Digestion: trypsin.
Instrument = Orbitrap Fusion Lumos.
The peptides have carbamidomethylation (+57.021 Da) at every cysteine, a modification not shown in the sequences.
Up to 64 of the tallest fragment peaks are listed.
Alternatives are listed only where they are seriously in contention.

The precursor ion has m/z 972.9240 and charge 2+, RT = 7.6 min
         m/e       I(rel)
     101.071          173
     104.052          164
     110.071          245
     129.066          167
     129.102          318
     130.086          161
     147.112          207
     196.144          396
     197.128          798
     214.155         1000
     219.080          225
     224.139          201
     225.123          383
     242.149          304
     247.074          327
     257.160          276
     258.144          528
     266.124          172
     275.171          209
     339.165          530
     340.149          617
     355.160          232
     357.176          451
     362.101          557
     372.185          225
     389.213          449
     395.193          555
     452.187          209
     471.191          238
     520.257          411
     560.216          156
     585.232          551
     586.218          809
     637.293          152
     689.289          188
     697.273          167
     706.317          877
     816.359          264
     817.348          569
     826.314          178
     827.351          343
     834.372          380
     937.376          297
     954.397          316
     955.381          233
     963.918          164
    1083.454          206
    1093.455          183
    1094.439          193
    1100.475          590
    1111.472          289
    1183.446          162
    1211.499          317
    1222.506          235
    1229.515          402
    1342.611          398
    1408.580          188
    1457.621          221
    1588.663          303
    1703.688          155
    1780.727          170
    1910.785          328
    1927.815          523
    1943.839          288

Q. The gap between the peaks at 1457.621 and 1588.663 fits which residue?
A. A gap of 131.042 fits methionine (M), residue mass 131.040.

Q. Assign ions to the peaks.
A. 214.155 a2 | 706.317 y6 | 586.218 b5-17 | 340.149 b3-17 | 1100.475 y9 | 817.348 y7-17 | 362.101 int DMD | 585.232 b5-18 | 339.165 b3-18 | 258.144 y2-17 | 357.176 b3 | 389.213 y3 | 520.257 y4 | 1229.515 y10 | 1342.611 y11 | 225.123 b2-17 | 834.372 y7 | 827.351 b7-18 | 247.074 int DM | 129.102 y1-18 | 1211.499 y10-18 | 954.397 y8-17 | 242.149 b2 | 1588.663 y13 | 1111.472 b9 | 257.160 y2-18 | 816.359 y7-18 | 110.071 H immonium | 471.191 b4-17 | 1222.506 b10-17 | 372.185 y3-17 | 219.080 int DM-28 | 1457.621 y12 | 275.171 y2 | 452.187 int EHQG | 147.112 y1 | 1083.454 y9-17 | 224.139 b2-18 | 1094.439 b9-17 | 689.289 y6-17 | 1408.580 b12-17 | 1093.455 b9-18 | 101.071 a1 | 266.124 int HQ | 1780.727 b15-18 | 104.052 M immonium | 963.918 p-18^2+ | 130.086 y1-17 | 1703.688 y14

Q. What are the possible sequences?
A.
1. QLDMDLEEHQGEMNQK	99%

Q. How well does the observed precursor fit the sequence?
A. Compared with the calculated m/z (972.9249), the error amounts to -1.0 ppm.